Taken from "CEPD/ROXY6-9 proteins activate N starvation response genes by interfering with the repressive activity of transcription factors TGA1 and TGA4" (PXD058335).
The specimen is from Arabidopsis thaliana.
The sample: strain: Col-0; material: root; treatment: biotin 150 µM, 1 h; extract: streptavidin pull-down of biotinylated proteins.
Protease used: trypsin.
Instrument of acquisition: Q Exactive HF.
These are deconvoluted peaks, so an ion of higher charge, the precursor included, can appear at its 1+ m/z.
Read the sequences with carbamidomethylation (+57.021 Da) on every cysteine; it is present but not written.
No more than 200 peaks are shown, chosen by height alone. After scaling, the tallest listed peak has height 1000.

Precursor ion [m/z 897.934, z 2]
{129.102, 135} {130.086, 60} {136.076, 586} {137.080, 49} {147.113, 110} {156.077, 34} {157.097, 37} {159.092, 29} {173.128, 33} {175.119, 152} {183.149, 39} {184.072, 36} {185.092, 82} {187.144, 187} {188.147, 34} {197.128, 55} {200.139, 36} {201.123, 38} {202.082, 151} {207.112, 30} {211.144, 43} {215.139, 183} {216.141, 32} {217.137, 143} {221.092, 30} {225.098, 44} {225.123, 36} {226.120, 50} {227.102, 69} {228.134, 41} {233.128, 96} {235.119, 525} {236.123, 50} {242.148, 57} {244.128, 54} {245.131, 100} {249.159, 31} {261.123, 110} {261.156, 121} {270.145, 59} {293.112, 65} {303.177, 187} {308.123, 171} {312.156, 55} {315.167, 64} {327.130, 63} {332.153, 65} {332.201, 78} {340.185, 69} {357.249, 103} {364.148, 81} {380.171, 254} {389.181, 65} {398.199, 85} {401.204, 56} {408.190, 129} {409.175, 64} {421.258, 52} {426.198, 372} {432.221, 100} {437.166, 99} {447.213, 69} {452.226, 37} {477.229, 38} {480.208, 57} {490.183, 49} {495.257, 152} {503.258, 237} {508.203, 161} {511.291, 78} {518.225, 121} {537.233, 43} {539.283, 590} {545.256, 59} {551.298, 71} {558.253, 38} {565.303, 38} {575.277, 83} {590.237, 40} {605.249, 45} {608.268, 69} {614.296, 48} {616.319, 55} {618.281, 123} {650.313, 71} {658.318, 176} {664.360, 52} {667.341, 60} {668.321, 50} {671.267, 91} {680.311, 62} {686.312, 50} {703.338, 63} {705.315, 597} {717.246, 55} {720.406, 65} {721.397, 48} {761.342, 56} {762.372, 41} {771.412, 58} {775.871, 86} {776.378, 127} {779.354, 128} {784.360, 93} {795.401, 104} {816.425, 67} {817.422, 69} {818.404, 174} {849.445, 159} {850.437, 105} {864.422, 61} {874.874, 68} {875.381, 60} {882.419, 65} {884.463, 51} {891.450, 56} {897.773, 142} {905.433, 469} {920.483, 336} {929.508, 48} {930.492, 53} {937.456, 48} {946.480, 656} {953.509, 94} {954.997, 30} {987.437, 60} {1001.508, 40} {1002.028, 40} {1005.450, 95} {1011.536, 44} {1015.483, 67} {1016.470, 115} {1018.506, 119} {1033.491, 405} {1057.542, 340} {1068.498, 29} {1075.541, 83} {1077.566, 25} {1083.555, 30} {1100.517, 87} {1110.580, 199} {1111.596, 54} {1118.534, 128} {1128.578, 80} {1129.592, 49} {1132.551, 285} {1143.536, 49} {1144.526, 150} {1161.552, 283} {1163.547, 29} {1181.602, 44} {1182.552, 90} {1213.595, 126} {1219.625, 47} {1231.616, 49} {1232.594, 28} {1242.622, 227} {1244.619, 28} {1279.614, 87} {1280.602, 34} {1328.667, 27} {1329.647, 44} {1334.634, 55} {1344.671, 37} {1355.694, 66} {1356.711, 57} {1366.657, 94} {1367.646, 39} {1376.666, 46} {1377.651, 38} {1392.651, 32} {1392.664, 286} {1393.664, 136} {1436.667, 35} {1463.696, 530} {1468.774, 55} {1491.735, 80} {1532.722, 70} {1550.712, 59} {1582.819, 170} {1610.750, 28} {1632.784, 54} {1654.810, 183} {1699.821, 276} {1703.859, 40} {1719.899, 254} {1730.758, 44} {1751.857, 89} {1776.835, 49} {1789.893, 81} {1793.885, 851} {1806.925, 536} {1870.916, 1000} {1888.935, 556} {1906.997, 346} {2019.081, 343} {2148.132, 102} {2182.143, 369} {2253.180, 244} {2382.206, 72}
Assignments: 147.113 -> y1 +K; 357.249 -> y3 +PL; 664.360 -> y5 +CF; 849.445 -> y7 +GQ; 946.480 -> y8 +P; 1075.541 -> y9 +E; 1132.551 -> y10 +G; 1279.614 -> y11 +F; 1366.657 -> y12 +S; 1463.696 -> y13 +P; 1550.712 -> y14 +S; 775.871 -> y14^2; 245.131 -> b2 +ML; 129.102 -> y1-H2O; 130.086 -> y1-NH3; 558.253 -> y10-NH3^2; 1532.722 -> y14-H2O; 217.137 -> a2; 776.378 -> y14^2+i
What it could be:
1. MLSPSFGEPGQCFPLK [0.90]
Mods: only the fixed ones; Chemical formula: C81H123N19O23S2; Monoisotopic mass: 1793.8481 Da; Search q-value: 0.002; Order not fixed by the main ion series: M1-L2, G10-Q11, C12-F13, P14-L15